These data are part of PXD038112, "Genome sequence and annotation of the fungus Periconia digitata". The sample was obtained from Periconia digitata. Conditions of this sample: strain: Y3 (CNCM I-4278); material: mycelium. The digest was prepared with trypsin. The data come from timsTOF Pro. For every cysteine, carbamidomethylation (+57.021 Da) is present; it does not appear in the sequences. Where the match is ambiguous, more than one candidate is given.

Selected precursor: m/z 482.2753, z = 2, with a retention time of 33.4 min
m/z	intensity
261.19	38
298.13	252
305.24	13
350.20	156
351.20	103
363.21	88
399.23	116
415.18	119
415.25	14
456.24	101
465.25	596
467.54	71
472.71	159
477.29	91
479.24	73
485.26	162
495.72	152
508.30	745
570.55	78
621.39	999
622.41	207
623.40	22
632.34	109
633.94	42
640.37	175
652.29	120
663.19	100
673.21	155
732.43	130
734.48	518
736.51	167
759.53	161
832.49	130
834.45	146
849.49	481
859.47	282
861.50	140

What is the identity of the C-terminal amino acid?
That is lysine (K).

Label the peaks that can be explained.
456.24: b4 | 508.30: y4 | 621.39: y5 | 734.48: y6 | 832.49: y7-NH3 | 849.49: y7

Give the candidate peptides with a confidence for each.
NDLITFLK
Certainty: 99%
Other contenders: none

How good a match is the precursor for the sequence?
Theory gives m/z 482.2791; the error is then -7.9 ppm.

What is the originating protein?
Cytochrome c (PDIGIT_LOCUS12713, A0A9W4UR09), residues 145 to 152.

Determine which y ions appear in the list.
y4, y5, y6 and y7.